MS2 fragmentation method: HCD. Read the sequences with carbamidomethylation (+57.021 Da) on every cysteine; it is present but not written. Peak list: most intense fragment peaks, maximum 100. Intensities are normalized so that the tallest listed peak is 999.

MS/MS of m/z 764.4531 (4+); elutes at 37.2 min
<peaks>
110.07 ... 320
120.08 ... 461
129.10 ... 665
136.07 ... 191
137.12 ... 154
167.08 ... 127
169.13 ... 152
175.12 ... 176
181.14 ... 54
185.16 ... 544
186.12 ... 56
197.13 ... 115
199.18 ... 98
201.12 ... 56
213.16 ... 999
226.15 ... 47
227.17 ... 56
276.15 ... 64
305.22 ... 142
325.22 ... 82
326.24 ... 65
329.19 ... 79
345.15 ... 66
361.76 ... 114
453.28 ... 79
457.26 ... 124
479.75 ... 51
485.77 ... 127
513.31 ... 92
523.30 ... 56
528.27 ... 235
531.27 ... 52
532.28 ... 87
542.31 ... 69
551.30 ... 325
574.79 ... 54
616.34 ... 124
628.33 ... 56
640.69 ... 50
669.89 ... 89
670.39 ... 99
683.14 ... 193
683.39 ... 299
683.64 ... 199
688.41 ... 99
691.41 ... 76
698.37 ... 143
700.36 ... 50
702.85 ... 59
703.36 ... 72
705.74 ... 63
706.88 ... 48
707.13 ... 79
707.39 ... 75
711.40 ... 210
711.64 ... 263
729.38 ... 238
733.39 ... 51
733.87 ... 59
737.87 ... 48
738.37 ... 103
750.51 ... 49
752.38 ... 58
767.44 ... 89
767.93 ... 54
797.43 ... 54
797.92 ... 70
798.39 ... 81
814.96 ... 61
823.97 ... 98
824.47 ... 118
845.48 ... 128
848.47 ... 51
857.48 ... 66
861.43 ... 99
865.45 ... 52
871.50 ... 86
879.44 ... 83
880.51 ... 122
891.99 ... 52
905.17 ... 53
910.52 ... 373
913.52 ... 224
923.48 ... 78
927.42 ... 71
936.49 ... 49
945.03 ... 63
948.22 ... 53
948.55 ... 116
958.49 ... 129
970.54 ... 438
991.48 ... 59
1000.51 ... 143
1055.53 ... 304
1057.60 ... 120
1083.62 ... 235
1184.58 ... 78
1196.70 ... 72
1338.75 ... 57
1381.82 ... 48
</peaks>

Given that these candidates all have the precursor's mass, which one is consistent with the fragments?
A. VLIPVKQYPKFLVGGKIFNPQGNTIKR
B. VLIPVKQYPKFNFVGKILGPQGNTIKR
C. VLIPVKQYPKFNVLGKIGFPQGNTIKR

VLIPVKQYPKFNFVGKILGPQGNTIKR, candidate B.

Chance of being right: 0.99
Ions assigned: 120.08 -> Imm-F, 136.07 -> Imm-Y, 175.12 -> y1, 185.16 -> a2, 213.16 -> b2, 325.22 -> int PVK, 326.24 -> b3, 453.28 -> int PVKQ, 457.26 -> y8(2+), 485.77 -> y9(2+), 542.31 -> y10(2+), 616.34 -> int PVKQY, 670.39 -> y6-H2O, 683.14 -> y24(4+), 683.39 -> y24(4+) M+1, 683.64 -> y24(4+) M+2, 688.41 -> y6, 691.41 -> y13(2+), 857.48 -> b15-NH3(2+), 871.50 -> y16(2+), 910.52 -> y24(3+), 913.52 -> y8, 945.03 -> y17(2+), 948.22 -> y25(3+), 948.55 -> y25(3+) M+1, 970.54 -> y9, 1057.60 -> y19(2+), 1083.62 -> y10, 1196.70 -> y11, 1381.82 -> y13